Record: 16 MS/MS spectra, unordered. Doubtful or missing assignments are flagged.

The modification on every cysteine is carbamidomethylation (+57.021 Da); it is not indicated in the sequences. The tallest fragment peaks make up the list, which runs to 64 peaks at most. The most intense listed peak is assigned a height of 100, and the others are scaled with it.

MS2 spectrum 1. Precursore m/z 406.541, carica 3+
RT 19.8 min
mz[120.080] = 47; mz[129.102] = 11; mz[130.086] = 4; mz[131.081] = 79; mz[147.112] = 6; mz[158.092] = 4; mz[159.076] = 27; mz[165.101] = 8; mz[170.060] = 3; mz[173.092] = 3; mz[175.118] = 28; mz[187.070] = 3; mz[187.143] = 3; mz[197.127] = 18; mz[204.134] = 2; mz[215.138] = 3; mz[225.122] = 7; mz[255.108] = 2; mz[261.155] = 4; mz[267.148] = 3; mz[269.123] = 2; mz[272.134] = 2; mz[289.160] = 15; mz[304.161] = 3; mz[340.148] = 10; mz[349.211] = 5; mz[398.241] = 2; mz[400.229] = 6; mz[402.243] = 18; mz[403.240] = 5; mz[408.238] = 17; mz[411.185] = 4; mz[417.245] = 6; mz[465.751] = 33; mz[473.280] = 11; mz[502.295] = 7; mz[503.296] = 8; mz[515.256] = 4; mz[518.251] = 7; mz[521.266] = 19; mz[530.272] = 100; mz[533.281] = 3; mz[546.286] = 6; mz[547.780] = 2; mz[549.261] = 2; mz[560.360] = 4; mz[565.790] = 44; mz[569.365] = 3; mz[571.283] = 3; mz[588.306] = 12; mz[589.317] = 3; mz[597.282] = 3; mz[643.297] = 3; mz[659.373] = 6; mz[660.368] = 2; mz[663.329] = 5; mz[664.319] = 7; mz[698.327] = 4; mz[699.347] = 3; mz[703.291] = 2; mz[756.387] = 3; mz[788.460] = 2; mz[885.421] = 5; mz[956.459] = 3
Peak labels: 175.118 y1 +R; 304.161 y2 +E; 417.245 y3 +L; 546.286 y4 +E; 659.373 y5 +I; 408.238 y6++ +R; 465.751 y7++ +D; 530.272 y8++ +E; 565.790 y9++ +A; 159.076 b2 +SA; 158.092 y1-NH3; 521.266 y8-H2O++; 131.081 a2; 272.134 internal-DR
Match: SAEDRIELER
Est. probability: 99%

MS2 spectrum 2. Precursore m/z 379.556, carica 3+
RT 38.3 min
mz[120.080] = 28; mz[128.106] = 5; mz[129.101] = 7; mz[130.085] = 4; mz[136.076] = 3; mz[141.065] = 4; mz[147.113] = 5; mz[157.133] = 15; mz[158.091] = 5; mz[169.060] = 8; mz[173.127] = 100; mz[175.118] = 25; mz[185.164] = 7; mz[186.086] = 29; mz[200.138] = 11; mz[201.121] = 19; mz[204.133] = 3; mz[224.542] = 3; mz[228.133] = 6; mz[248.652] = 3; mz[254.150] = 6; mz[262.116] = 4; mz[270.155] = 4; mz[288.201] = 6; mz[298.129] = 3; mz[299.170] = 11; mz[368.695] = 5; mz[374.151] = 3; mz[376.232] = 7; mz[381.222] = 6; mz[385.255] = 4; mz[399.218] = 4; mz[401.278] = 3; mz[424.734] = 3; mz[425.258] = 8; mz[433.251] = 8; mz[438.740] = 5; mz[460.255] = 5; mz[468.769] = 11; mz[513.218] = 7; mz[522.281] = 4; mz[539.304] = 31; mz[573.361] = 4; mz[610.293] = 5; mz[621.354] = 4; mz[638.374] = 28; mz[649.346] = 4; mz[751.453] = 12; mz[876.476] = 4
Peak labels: 175.118 y1 +R; 288.201 y2 +L; 425.258 y3 +H; 539.304 y4 +N; 270.155 y4++; 638.374 y5 +V; 751.453 y6 +L; 376.232 y6++; 433.251 y7++ +N; 468.769 y8++ +A; 201.121 b2 +SL; 158.091 y1-NH3; 522.281 y4-NH3; 424.734 y7-NH3++; 460.255 y8-NH3++; 254.150 b3-H2O; 173.127 a2; 186.086 internal-AN; 200.138 internal-NL-CO; 228.133 internal-NL; 299.170 internal-LAN
Match: SLANLVNHLR
Est. probability: 99%

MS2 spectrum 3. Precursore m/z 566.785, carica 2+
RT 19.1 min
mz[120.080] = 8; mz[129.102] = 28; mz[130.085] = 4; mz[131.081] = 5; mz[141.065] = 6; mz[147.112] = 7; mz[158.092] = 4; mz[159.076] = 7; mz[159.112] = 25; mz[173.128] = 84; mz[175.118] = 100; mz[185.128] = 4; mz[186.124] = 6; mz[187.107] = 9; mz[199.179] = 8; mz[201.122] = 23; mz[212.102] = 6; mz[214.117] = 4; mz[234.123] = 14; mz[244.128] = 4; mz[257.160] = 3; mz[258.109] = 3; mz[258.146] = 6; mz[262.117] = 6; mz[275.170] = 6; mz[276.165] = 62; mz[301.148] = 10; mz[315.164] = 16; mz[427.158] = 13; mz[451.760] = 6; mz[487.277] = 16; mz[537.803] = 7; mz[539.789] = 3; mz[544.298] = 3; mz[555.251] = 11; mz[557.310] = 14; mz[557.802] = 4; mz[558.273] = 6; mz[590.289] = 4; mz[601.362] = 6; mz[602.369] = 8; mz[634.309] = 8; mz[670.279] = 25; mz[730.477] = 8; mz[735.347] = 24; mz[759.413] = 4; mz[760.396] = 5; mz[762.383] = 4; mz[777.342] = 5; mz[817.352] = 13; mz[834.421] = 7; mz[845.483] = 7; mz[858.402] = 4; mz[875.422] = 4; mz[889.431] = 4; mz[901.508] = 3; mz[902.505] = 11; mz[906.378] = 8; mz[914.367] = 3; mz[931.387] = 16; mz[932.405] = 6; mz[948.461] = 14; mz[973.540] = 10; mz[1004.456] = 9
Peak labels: 147.112 y1 +K; 275.170 y2 +Q; 590.289 y4 +WE; 760.396 y6 +GI; 889.431 y7 +E; 1004.456 y8 +D; 244.128 b2 +KD; 858.402 b7; 129.102 y1-H2O; 130.085 y1-NH3; 257.160 y2-H2O; 258.146 y2-NH3; 558.273 parent-NH3++
Match: KDEGIWEQK
Est. probability: 90%

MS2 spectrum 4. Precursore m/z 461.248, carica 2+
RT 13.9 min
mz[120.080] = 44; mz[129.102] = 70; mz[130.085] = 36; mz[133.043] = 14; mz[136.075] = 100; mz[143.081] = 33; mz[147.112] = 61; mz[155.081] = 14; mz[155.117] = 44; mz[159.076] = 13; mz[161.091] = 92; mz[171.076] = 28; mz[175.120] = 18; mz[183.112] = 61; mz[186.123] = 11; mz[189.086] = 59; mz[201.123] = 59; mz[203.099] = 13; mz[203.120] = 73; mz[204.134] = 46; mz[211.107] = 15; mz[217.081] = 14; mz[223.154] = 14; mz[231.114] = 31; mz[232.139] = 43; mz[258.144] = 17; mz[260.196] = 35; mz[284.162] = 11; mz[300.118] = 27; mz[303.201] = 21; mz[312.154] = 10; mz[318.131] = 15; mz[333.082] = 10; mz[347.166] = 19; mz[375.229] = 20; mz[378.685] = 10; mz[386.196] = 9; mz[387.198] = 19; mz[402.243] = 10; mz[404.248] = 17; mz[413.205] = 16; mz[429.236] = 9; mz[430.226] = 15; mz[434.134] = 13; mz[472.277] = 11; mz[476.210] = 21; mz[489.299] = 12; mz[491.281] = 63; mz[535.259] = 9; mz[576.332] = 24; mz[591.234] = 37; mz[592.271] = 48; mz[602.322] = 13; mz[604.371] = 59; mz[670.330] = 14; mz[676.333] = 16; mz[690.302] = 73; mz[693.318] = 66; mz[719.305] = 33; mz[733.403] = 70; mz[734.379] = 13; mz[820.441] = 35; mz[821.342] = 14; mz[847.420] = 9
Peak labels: 147.112 y1 +K; 204.134 y2 +G; 303.201 y3 +V; 404.248 y4 +T; 491.281 y5 +S; 604.371 y6 +I; 733.403 y7 +E; 820.441 y8 +S; 189.086 b2 +TS; 318.131 b3 +E; 129.102 y1-H2O; 130.085 y1-NH3; 186.123 y2-H2O; 171.076 b2-H2O; 300.118 b3-H2O; 413.205 b4-H2O; 161.091 a2; 258.144 internal-TVG
Match: TSEISTVGK
Est. probability: 99%

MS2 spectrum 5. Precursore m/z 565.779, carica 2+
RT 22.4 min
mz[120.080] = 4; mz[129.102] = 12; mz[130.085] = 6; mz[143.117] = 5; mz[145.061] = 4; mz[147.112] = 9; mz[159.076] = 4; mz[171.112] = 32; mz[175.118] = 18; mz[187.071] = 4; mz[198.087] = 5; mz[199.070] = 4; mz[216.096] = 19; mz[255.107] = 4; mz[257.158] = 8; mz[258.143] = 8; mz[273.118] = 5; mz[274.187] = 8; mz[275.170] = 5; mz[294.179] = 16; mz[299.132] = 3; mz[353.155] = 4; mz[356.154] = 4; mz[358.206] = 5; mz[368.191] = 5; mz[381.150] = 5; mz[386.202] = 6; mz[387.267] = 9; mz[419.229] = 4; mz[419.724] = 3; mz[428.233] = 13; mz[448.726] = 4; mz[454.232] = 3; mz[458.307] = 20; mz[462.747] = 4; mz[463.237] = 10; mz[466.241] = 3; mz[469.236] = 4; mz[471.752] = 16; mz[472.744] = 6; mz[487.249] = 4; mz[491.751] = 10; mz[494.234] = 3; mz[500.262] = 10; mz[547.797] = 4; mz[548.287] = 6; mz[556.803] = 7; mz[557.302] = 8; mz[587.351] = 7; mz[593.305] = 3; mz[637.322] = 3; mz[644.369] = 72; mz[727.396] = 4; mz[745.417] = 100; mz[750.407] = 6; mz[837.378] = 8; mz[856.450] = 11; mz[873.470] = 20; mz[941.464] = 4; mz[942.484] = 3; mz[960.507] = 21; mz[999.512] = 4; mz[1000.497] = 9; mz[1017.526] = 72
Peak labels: 147.112 y1 +K; 294.179 y2 +F; 637.322 y5 +VED; 750.407 y6 +L; 472.744 y8++ +GH; 187.071 b2 +GE; 381.150 b4 +GH; 494.234 b5 +L; 593.305 b6 +V; 837.378 b8 +ED; 129.102 y1-H2O; 130.085 y1-NH3; 159.076 a2; 216.096 a3; 353.155 a4; 466.241 a5; 120.080 imm F
Match: GEGHLVEDFK
Est. probability: 90%

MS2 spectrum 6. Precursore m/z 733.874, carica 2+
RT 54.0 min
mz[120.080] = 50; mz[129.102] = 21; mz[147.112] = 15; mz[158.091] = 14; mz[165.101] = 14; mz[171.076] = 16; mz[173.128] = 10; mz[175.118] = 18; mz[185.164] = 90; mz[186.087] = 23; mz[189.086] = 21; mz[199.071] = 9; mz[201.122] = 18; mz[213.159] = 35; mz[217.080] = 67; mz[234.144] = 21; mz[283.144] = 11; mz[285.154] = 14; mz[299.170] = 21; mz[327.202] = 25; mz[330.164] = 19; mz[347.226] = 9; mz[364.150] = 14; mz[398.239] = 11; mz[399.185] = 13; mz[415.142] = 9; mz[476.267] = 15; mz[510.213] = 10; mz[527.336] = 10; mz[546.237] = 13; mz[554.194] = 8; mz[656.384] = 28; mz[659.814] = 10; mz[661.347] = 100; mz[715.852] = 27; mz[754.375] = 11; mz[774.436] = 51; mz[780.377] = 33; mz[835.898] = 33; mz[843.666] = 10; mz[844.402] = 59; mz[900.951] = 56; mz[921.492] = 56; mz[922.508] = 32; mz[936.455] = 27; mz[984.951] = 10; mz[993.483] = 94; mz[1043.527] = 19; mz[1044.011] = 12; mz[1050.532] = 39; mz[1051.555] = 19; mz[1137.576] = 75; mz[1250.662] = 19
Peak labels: 147.112 y1 +K; 234.144 y2 +S; 347.226 y3 +L; 476.267 y4 +E; 661.347 y6 +GQ; 774.436 y7 +L; 921.492 y8 +F; 1050.532 y9 +E; 1137.576 y10 +S; 1250.662 y11 +L; 217.080 b2 +TD; 330.164 b3 +L; 546.237 b5 +SE; 129.102 y1-H2O; 199.071 b2-H2O; 399.185 b4-H2O; 189.086 a2; 158.091 internal-GQ-CO; 173.128 internal-LS-CO; 186.087 internal-GQ; 201.122 internal-LS; 299.170 internal-LGQ; 364.150 internal-SEF; 120.080 imm F
Match: TDLSEFLGQELSK
Est. probability: 99%

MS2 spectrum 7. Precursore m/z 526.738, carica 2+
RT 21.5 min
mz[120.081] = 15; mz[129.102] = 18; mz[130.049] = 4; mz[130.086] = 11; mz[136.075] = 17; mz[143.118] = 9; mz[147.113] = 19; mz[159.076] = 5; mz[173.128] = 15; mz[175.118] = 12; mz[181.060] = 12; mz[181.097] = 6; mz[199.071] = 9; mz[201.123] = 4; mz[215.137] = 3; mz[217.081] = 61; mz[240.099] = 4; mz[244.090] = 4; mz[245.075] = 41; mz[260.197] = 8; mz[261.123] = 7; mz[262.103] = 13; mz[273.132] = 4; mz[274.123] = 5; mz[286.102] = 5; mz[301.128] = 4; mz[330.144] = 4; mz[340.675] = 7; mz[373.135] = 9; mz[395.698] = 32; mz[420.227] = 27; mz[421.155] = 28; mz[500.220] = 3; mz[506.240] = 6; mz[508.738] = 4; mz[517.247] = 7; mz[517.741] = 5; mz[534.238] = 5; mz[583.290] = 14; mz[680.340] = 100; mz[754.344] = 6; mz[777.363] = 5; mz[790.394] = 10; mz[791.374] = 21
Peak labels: 147.113 y1 +K; 260.197 y2 +I; 420.227 y3 +C; 583.290 y4 +Y; 680.340 y5 +P; 340.675 y5++; 245.075 b2 +DE; 373.135 b3 +Q; 129.102 y1-H2O; 130.086 y1-NH3; 791.374 y6-NH3; 217.081 a2; 261.123 internal-PY; 274.123 internal-CI; 421.155 internal-PYC; 534.238 internal-PYCI; 136.075 imm Y
Match: DEQPYCIK
Est. probability: 99%

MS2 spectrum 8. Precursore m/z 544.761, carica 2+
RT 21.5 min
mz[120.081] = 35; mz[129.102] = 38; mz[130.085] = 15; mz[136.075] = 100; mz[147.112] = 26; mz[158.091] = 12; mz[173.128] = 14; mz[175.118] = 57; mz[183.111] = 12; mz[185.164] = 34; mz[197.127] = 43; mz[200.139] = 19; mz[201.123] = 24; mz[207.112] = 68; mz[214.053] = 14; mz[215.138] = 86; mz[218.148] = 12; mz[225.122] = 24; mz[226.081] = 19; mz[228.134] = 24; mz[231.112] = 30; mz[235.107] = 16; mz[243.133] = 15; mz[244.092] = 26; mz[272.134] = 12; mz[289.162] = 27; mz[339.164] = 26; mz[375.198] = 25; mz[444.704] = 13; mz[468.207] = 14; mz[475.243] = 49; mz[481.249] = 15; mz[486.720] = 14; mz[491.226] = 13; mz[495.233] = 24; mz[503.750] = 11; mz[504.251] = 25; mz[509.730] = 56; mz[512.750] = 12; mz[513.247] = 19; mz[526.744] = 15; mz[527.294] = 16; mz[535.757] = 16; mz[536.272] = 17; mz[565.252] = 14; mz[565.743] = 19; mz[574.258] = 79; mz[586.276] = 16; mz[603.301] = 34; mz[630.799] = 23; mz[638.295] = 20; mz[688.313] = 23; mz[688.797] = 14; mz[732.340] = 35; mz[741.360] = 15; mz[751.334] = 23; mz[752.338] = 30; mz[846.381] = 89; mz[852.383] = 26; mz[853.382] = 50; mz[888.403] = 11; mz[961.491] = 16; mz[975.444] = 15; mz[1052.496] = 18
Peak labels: 175.118 y1 +R; 289.162 y2 +N; 475.243 y3 +W; 603.301 y4 +Q; 732.340 y5 +E; 846.381 y6 +N; 243.133 b2 +EL; 158.091 y1-NH3; 272.134 y2-NH3; 586.276 y4-NH3; 225.122 b2-H2O; 339.164 b3-H2O; 468.207 b4-H2O; 215.138 a2; 535.757 parent-H2O++
Match: ELNEQWNR
Est. probability: 99%

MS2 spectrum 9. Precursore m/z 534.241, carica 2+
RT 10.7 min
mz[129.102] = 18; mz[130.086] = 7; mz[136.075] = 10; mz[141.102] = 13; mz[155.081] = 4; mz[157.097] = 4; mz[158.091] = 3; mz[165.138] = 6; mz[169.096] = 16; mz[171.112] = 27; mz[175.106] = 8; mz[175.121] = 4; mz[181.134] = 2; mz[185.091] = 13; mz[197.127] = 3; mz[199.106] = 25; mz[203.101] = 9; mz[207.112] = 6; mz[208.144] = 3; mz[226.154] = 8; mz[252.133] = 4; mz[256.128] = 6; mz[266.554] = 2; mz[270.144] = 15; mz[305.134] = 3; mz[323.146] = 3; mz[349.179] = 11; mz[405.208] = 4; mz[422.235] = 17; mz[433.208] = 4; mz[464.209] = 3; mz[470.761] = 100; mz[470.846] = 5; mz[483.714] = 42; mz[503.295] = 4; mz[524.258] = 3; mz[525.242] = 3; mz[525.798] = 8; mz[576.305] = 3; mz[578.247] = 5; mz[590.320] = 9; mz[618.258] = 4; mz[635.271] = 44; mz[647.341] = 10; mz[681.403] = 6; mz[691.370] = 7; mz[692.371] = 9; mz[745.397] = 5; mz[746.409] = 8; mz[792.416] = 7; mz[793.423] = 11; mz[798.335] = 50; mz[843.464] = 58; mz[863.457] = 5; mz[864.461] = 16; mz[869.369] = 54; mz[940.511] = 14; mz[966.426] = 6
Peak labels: 175.121 y1 +R; 349.179 y3 +SS; 464.209 y4 +D; 578.247 y5 +N; 635.271 y6 +G; 798.335 y7 +Y; 869.369 y8 +A; 966.426 y9 +P; 483.714 y9++; 199.106 b2 +TP; 270.144 b3 +A; 433.208 b4 +Y; 158.091 y1-NH3; 252.133 b3-H2O; 171.112 a2; 405.208 a4; 525.242 parent-H2O++; 141.102 internal-PA-CO; 169.096 internal-PA; 136.075 imm Y
Match: TPAYGNDSSR
Est. probability: 99%

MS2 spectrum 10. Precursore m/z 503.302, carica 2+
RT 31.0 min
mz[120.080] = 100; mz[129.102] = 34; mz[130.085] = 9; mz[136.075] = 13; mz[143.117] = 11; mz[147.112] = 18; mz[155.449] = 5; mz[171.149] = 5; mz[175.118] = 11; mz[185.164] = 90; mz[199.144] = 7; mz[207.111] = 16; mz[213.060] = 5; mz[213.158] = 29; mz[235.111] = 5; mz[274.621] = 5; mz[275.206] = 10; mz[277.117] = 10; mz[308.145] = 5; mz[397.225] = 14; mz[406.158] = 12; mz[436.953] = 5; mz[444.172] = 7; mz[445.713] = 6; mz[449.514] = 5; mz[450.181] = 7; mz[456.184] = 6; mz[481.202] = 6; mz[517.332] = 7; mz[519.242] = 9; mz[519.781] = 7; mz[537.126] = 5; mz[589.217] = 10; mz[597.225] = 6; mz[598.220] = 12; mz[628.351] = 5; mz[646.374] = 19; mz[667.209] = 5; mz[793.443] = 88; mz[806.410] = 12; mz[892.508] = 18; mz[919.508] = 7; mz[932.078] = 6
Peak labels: 147.112 y1 +K; 275.206 y2 +K; 517.332 y4 +EL; 646.374 y5 +E; 793.443 y6 +F; 397.225 y6++; 892.508 y7 +V; 213.158 b2 +LV; 129.102 y1-H2O; 130.085 y1-NH3; 185.164 a2; 277.117 internal-FE; 406.158 internal-FEE; 519.242 internal-FEEL; 120.080 imm F
Match: LVFEELKK
Est. probability: 99%

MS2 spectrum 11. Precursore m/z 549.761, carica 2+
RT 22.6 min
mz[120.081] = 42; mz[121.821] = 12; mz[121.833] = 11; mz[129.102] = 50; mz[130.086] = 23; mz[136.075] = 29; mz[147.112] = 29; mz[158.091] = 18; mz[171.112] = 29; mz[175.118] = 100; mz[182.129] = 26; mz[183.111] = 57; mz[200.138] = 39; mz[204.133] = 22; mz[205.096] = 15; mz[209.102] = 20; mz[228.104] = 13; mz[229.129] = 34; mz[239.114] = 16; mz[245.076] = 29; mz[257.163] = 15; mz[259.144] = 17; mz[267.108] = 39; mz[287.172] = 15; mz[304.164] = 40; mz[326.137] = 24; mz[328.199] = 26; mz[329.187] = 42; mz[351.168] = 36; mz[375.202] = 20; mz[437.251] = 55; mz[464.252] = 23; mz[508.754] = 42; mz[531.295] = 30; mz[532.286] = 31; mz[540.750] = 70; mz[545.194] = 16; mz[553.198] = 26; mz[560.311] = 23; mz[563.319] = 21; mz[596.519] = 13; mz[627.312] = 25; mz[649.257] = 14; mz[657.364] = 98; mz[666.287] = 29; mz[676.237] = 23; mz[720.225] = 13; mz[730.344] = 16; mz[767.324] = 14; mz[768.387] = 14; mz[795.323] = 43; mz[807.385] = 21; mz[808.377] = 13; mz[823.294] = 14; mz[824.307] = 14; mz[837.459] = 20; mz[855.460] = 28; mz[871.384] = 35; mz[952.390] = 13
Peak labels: 147.112 y1 +K; 204.133 y2 +G; 351.168 y3 +M(+15.99); 464.252 y4 +L; 627.312 y5 +Y; 871.384 y7 +DE; 129.102 y1-H2O; 130.086 y1-NH3; 287.172 y3-CH4SO; 563.319 y5-CH4SO; 807.385 y7-CH4SO; 326.137 b3-NH3; 730.344 b6-H2O; 200.138 a2; 540.750 parent-H2O++; 136.075 imm Y
Match: QVDEYLM(+15.99)GK
Est. probability: 99%

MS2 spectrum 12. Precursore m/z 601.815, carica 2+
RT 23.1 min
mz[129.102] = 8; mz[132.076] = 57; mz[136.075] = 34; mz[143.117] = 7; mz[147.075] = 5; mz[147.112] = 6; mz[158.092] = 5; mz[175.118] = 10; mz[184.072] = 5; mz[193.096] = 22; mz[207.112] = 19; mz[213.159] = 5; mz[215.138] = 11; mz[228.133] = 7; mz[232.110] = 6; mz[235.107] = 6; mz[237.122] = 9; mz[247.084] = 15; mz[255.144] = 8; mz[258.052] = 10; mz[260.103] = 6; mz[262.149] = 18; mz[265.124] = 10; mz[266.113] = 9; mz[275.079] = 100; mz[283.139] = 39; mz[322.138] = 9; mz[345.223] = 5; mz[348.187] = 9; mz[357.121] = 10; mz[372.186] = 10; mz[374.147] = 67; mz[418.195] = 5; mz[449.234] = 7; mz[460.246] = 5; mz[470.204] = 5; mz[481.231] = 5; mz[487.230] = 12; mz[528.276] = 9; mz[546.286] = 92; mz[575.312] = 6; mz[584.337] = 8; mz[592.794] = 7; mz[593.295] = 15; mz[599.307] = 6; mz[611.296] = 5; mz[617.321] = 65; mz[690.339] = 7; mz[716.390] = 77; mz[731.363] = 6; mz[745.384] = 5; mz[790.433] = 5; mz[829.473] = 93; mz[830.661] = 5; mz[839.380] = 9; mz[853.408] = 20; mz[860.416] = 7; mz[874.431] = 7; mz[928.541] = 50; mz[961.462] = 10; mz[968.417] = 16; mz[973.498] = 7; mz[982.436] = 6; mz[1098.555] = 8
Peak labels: 147.112 y1 +K; 348.187 y4 +GSG; 449.234 y5 +T; 546.286 y6 +P; 617.321 y7 +A; 716.390 y8 +V; 829.473 y9 +I; 928.541 y10 +V; 275.079 b2 +NC; 374.147 b3 +V; 487.230 b4 +I; 129.102 y1-H2O; 528.276 y6-H2O; 599.307 y7-H2O; 258.052 b2-NH3; 357.121 b3-NH3; 470.204 b4-NH3; 247.084 a2; 593.295 parent-NH3++; 213.159 internal-VI; 232.110 internal-CV-CO; 260.103 internal-CV
Match: NCVIVAPTGSGK
Est. probability: 99%

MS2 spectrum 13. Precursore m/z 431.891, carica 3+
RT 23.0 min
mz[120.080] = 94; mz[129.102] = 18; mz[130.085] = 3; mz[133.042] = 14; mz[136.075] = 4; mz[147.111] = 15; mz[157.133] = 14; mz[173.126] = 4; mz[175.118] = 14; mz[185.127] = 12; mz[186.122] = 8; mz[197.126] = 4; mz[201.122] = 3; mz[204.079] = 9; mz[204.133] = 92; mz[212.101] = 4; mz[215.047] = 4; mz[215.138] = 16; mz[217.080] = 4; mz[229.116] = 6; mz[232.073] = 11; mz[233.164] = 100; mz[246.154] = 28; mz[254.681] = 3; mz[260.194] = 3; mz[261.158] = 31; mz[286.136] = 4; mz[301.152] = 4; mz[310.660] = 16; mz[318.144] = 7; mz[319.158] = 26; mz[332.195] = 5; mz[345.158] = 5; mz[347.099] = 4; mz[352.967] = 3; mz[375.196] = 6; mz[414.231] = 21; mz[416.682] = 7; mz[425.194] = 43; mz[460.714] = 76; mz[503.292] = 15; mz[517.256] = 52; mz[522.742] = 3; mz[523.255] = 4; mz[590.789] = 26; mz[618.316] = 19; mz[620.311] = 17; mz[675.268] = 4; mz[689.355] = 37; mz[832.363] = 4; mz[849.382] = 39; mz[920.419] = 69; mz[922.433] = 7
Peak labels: 175.118 y1 +R; 246.154 y2 +A; 375.196 y3 +E; 503.292 y4 +K; 618.316 y5 +D; 689.355 y6 +A; 849.382 y7 +C; 425.194 y7++; 920.419 y8 +A; 460.714 y8++; 517.256 y9++ +I; 590.789 y10++ +F; 261.158 b2 +IF; 301.152 y5-NH3++; 832.363 y7-NH3; 416.682 y7-NH3++; 233.164 a2; 157.133 internal-IA-CO; 185.127 internal-IA; 204.079 internal-AC-CO; 232.073 internal-AC; 332.195 internal-FIA; 345.158 internal-IAC; 347.099 internal-CAD; 120.080 imm F; 133.042 imm C(cam)
Match: IFIACADKEAR
Est. probability: 99%

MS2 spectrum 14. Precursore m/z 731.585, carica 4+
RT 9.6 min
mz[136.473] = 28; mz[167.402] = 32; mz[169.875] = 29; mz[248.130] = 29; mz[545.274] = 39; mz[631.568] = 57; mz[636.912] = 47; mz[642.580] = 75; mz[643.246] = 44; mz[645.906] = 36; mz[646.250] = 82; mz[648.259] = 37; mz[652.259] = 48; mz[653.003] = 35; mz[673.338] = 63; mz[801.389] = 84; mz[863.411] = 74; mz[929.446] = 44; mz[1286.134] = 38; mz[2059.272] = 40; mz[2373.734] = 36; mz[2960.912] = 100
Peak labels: 545.274 y5; 673.338 y6 +Q; 801.389 y7 +Q; 929.446 y8 +Q
Match: GNQSGQQQQNQPSQQNNQQQQNQGAR
Est. probability: 60%

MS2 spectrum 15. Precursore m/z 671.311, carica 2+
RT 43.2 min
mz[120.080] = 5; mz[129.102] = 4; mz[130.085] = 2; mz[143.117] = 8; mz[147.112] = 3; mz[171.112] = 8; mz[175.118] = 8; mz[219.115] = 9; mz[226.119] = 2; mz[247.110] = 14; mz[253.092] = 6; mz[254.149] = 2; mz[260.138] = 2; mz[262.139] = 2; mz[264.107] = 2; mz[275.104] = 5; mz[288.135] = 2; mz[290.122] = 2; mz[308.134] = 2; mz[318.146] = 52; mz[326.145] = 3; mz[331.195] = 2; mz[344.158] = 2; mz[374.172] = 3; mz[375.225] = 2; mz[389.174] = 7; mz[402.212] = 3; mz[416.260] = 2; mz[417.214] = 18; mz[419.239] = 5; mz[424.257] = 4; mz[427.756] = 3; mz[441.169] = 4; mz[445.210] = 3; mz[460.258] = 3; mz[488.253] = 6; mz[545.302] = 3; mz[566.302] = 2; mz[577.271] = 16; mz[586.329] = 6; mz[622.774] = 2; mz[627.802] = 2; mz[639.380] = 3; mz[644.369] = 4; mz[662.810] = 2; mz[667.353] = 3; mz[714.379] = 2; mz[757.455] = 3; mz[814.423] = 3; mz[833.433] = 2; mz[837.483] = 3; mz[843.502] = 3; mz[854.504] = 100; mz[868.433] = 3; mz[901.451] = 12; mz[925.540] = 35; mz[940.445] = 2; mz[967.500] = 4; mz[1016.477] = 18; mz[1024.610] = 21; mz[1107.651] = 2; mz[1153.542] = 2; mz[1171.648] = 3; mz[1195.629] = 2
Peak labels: 175.118 y1 +R; 419.239 y3 +PF; 566.302 y4 +F; 667.353 y5 +T; 814.423 y6 +F; 901.451 y7 +S; 1016.477 y8 +D; 1153.542 y9 +H; 577.271 y9++; 627.802 y10++ +T; 326.145 b3 +STH; 441.169 b4 +D; 402.212 y3-NH3; 308.134 b3-H2O; 120.080 imm F
Match: STHDSFTFPFR
Est. probability: 90%

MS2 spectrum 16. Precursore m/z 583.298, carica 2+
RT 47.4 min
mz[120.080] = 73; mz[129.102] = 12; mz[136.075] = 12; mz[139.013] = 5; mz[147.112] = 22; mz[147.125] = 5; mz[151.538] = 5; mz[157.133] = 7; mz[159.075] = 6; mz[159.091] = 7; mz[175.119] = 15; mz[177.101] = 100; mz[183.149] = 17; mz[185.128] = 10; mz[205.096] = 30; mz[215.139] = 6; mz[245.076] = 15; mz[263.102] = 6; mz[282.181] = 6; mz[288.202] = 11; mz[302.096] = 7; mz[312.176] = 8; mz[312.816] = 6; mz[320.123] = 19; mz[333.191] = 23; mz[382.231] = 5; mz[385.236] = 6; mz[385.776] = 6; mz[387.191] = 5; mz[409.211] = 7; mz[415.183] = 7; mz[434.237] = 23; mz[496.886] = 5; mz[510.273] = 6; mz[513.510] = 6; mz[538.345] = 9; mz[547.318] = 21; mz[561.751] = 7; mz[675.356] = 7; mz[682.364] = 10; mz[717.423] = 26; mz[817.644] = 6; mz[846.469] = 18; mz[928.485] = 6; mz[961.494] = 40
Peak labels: 147.112 y1 +K; 333.191 y2 +W; 434.237 y3 +T; 547.318 y4 +I; 717.423 y6 +GI; 846.469 y7 +E; 961.494 y8 +D; 205.096 b2 +GF; 320.123 b3 +D; 129.102 y1-H2O; 177.101 a2; 215.139 internal-IT; 245.076 internal-DE; 263.102 internal-FD; 302.096 internal-DEG; 415.183 internal-DEGI; 120.080 imm F; 159.091 imm W
Match: GFDEGIITWK
Est. probability: 99%

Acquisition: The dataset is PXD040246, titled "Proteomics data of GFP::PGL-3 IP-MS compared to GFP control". Sample source (organism): Caenorhabditis elegans. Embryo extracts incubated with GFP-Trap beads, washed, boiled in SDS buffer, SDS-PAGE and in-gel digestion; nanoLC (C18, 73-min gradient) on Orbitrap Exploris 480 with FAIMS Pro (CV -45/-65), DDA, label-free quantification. Conditions of this sample: material: embryos; treatment: heat stress (26 °C); extract: GFP-Trap immunoprecipitation. Protease: trypsin. Instrument and fragmentation method: Orbitrap Exploris 480, HCD.